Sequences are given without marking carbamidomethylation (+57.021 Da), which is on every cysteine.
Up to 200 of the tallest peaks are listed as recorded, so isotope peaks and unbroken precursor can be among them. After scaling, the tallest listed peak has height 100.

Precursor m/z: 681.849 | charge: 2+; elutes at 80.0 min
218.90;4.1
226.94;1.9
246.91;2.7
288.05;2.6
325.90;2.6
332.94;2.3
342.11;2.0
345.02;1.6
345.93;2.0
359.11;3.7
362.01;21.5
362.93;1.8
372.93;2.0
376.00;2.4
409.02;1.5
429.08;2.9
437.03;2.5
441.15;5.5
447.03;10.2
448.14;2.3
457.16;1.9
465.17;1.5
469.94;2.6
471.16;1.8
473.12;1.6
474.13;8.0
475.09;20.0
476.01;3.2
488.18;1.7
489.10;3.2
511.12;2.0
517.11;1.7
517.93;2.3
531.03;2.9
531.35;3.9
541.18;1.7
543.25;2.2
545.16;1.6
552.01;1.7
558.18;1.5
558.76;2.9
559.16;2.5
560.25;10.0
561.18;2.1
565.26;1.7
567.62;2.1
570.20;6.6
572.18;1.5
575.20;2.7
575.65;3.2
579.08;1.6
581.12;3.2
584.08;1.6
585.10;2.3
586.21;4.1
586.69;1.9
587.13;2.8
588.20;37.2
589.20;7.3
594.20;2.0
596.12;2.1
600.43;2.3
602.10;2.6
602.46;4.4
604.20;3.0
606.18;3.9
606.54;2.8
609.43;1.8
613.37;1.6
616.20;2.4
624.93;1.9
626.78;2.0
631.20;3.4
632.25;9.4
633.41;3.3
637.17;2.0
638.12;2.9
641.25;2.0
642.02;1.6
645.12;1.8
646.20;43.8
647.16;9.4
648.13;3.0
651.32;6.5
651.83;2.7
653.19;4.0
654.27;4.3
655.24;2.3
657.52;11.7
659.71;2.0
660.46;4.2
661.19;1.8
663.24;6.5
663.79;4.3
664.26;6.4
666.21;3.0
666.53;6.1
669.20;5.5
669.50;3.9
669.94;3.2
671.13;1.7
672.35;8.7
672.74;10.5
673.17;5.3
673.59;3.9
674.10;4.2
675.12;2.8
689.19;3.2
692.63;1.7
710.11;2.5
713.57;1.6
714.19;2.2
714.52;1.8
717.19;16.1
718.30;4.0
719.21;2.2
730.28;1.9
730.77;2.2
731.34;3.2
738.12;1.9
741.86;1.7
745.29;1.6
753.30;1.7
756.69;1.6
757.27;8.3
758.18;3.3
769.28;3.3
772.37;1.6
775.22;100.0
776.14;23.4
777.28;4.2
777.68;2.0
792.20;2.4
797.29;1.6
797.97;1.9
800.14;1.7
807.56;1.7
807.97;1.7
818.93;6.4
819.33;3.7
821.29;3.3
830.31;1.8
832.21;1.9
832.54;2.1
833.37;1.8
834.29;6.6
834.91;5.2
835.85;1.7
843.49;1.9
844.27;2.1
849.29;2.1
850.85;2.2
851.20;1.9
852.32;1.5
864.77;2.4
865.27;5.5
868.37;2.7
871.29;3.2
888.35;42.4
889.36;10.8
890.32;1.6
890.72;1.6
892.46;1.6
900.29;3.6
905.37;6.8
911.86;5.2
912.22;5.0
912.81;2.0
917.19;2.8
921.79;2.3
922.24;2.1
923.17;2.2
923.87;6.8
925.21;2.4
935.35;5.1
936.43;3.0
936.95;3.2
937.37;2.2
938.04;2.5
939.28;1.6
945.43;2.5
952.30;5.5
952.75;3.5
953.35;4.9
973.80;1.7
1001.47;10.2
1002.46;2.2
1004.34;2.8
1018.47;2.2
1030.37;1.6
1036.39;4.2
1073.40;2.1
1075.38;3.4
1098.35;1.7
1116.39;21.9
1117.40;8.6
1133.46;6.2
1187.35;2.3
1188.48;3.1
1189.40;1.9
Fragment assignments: 288.05 (y2) | 359.11 (y3) | 474.13 (y4) | 646.20 (y6) | 775.22 (y7) | 888.35 (y8) | 1001.47 (y9) | 1116.39 (y10) | 632.25 (y11^2) | 362.01 (b3) | 475.09 (b4) | 588.20 (b5) | 717.19 (b6) | 1004.34 (b9) | 1075.38 (b10) | 1188.48 (b11) | 342.11 (y3-17) | 757.27 (y7-18) | 570.20 (b5-18) | 447.03 (a4) | 560.25 (a5) | 672.74 (p-18^2) | 362.93 (b3 M+1) | 476.01 (b4 M+1) | 589.20 (b5 M+1) | 647.16 (y6 M+1) | 718.30 (b6 M+1) | 776.14 (y7 M+1) | 1002.46 (y9 M+1) | 1117.40 (y10 M+1) | 1189.40 (b11 M+1)
Proposed peptide: VFDLIEN[Deamidated]GDALR
Chance of being right: 98%
Calculated monoisotopic mass: 1361.6827 Da; Share of listed intensity explained: 48%; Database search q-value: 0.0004; Precursor neutral mass: 1361.683 Da; Order not fixed by the main ion series: N7-G8

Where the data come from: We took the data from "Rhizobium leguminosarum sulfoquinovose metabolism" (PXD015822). The sample material stems from Rhizobium cf. leguminosarum. Conditions of this sample: material: whole cell lysate; treatment: sulfoquinovose. Digestion enzyme: trypsin. Recorded with CID fragmentation (instrument: LTQ Orbitrap Elite). Fragment m/z values are accurate only to about 0.5.